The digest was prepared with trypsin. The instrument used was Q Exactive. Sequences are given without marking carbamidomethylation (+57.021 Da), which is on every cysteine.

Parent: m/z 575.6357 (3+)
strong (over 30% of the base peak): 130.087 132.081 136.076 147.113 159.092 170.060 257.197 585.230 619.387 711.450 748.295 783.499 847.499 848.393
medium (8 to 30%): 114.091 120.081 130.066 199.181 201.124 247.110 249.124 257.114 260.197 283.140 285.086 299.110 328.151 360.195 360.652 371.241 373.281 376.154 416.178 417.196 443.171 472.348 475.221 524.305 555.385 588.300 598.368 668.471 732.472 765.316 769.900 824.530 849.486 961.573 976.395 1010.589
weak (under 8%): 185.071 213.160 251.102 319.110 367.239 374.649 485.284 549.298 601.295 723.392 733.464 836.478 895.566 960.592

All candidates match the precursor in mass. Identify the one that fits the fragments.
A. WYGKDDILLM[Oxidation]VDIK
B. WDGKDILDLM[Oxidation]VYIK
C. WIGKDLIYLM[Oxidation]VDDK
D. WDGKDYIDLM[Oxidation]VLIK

Option: D; peptide: WDGKDYIDLM[Oxidation]VLIK. b and y ions matched in the spectrum: 6 for A, 3 for B, 3 for C and 10 for D.

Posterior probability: 99%
Annotated peaks:
- 147.113: y1
- 260.197: y2
- 373.281: y3
- 472.348: y4
- 619.387: y5
- 732.472: y6
- 847.499: y7
- 960.592: y8
- 769.900: y13^2
- 765.316: b6
- 130.087: y1-NH3
- 555.385: y5-CH4SO
- 668.471: y6-CH4SO
- 783.499: y7-CH4SO
- 585.230: b5-NH3
- 748.295: b6-NH3
- 374.649: b6-NH3^2
- 976.395: b8-NH3
- 213.160: internal VL
- 247.110: internal M[Oxidation]V
- 360.195: internal LM[Oxidation]V
- 376.154: internal DLM[Oxidation]
- 416.178: internal DGKD
- 475.221: internal DLM[Oxidation]V
- 136.076: imm. Y
- 159.092: imm. W